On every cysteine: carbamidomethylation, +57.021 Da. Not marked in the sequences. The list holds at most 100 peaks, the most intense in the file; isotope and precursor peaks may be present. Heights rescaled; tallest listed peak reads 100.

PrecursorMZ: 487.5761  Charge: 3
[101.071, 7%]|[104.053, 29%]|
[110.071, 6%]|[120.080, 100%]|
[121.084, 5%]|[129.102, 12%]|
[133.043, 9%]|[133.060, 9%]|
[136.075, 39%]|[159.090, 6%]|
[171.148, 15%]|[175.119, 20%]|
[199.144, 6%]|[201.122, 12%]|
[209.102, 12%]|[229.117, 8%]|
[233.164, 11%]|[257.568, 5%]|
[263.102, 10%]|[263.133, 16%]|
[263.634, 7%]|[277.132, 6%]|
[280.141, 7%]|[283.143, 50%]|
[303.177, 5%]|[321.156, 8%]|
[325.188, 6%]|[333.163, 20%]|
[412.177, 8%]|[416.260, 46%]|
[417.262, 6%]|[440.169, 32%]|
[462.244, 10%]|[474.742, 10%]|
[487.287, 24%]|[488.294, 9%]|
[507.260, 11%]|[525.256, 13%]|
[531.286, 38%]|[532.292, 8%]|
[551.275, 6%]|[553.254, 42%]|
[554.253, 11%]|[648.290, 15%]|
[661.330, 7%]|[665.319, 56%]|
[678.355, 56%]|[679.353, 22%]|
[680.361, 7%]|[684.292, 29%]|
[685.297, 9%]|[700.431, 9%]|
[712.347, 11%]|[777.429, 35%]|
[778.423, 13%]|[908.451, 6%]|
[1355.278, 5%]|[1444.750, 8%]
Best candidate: AHACIMVFDIQR
Reliability: very strong, 99%
Mods: only the fixed ones | Elemental formula: C63H101N19O17S2 | Error: +0.0 ppm | Intensity explained: 62% | Order taken from the database: A1-H2
Matched peaks:
- y1, 175.119
- y2, 303.177
- y3, 416.260
- y4, 531.286
- y5, 678.355
- y6, 777.429
- b2, 209.102
- b3, 280.141
- b4, 440.169
- b5, 553.254
- b5^2, 277.132
- b6, 684.292
- y5-NH3, 661.330
- a4, 412.177
- a5, 525.256
- internal-DI-CO, 201.122
- internal-DI, 229.117
- internal-FD, 263.102
- Q immonium, 101.071
- M immonium, 104.053
- H immonium, 110.071
- F immonium, 120.080
- C(cam) immonium, 133.043
- F immonium iso1, 121.084
- y3 iso1, 417.262
- y4 iso1, 532.292
- b5 iso1, 554.253
- y5 iso1, 679.353
- y5 iso2, 680.361
- b6 iso1, 685.297
- y6 iso1, 778.423

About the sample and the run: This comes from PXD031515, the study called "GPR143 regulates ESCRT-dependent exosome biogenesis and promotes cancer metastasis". This sample is of Homo sapiens origin. Run on Q Exactive.